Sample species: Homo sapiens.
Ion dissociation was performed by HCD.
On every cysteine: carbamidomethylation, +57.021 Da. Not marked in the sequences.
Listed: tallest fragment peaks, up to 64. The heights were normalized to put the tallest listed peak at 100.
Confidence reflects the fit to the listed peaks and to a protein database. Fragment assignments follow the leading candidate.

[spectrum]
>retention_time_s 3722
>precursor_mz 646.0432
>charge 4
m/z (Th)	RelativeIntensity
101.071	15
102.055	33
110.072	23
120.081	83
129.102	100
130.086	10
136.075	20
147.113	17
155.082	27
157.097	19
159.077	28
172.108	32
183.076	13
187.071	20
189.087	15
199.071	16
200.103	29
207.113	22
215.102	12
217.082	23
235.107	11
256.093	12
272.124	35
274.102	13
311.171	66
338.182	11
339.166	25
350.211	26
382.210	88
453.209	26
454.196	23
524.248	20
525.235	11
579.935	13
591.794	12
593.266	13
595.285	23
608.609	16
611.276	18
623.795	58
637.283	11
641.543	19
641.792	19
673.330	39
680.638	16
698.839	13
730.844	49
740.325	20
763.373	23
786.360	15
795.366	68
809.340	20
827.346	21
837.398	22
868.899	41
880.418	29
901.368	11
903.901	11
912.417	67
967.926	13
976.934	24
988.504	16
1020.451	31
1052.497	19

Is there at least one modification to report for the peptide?
Yes; oxidation on M22.

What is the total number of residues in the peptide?
It has 24 residues.

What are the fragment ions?
129.102 [y1-H2O], 382.210 [y6²⁺], 120.081 [immonium F], 795.366 [y14²⁺], 912.417 [y16²⁺], 623.795 [y11²⁺], 730.844 [y13²⁺], 868.899 [y15²⁺], 673.330 [y12²⁺], 272.124 [int(GVD)], 102.055 [immonium E], 172.108 [a2], 1020.451 [y18²⁺], 200.103 [b2], 880.418 [y16-CH4SO²⁺], 159.077 [int(AS)], 453.209 [b5-H2O], 350.211 [y6-CH4SO²⁺], 339.166 [b4-NH3], 976.934 [y17²⁺], 454.196 [b5-NH3], 217.082 [int(SE)], 595.285 [y10²⁺], 110.072 [immonium H], 207.113 [int(SF-CO)], 827.346 [b9-H2O], 187.071 [int(DA)], 524.248 [b6-H2O], 740.325 [b8-H2O], 641.792 [precursor-NH3⁴⁺], 157.097 [int(GV)], 1052.497 [y9], 641.543 [precursor-H2O⁴⁺], 611.276 [b7-H2O], 147.113 [y1], 199.071 [int(SE-H2O)], 988.504 [y9-CH4SO], 680.638 [y18³⁺], 608.609 [y16³⁺], 786.360 [y14-H2O²⁺], 189.087 [int(SE-CO)], 101.071 [a1], 183.076 [b2-NH3], 274.102 [int(DAS)], 967.926 [y17-H2O²⁺], 591.794 [y11-CH4SO²⁺], 256.093 [int(DAS-H2O)], 215.102 [int(VD)], 903.901 [y16-NH3²⁺], 338.182 [b4-H2O], 901.368 [b18-NH3²⁺], 235.107 [int(SF)], 525.235 [b6-NH3], 130.086 [y1-NH3]

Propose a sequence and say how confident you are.
  QAGVDASESFEDVGHSSDAREM(ox)LK (confidence 99%)

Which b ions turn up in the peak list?
b2.

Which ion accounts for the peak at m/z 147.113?
The peak at m/z 147.113 belongs to y1, i.e. the last residue (K), charge 1+.